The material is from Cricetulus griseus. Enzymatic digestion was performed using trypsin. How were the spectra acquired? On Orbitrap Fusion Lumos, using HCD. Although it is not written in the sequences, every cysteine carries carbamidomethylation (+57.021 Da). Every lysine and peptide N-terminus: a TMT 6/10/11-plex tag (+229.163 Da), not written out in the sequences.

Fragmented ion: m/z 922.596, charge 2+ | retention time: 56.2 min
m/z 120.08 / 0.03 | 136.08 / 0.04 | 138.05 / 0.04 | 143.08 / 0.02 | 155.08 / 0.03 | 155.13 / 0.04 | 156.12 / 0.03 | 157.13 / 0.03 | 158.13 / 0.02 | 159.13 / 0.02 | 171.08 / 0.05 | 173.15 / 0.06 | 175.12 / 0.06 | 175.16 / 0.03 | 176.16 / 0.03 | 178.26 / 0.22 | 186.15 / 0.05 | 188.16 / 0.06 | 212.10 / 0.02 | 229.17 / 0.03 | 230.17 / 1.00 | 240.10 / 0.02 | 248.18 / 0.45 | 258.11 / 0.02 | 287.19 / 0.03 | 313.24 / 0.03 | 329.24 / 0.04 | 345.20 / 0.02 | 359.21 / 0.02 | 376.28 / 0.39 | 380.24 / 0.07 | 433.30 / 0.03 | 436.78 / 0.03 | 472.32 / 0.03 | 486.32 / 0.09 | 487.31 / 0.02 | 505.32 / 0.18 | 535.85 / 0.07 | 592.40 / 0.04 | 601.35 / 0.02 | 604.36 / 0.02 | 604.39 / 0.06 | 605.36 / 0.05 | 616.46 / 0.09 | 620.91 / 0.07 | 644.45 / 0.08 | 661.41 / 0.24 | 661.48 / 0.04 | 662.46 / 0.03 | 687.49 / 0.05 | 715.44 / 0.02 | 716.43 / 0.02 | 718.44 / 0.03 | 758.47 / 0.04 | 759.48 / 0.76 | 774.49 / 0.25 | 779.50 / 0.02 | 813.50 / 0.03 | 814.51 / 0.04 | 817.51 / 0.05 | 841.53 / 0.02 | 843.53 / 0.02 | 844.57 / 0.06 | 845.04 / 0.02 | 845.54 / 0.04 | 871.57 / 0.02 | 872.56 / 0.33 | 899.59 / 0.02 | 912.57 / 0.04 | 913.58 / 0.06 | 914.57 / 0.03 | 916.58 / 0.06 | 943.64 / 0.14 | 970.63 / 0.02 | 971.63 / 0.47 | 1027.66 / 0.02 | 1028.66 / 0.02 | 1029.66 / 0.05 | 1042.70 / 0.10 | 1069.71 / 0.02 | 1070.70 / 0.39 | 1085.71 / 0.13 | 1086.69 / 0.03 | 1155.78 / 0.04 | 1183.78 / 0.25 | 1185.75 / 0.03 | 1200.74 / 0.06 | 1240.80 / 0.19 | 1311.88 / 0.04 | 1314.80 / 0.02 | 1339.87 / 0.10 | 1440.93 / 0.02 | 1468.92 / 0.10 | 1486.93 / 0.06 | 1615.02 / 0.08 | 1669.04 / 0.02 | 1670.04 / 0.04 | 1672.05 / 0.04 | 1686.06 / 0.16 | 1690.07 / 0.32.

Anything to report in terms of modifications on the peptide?
No, nothing to report.

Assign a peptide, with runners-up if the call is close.
GKDIVVLGVEK
Match probability: 0.99

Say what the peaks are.
230.17	tag ion
759.48	b3
971.63	b5
1070.70	b6
376.28	y1
872.56	b4
1183.78	b7
774.49	y5
661.41	y4
1240.80	b8
505.32	y2
943.64	a5
1085.71	y8
1468.92	b10
1042.70	a6
1339.87	b9
616.46	a2
486.32	b5²⁺
644.45	b2
535.85	b6²⁺
620.91	b8²⁺
844.57	a4
1200.74	y9
604.39	y3
913.58	p-H2O²⁺
1311.88	a9
1155.78	a7
592.40	b7²⁺
287.19	b1
487.31	y2-H2O
779.50	y10²⁺
1440.93	a10

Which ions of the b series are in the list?
b1, b2, b3, b4, b5, b6, b7, b8, b9 and b10.

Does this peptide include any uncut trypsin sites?
The peptide has 1, after K2.

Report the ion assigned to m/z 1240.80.
You are looking at b8 at m/z 1240.80, which corresponds to the first 8 residues (GKDIVVLG), charge 1+.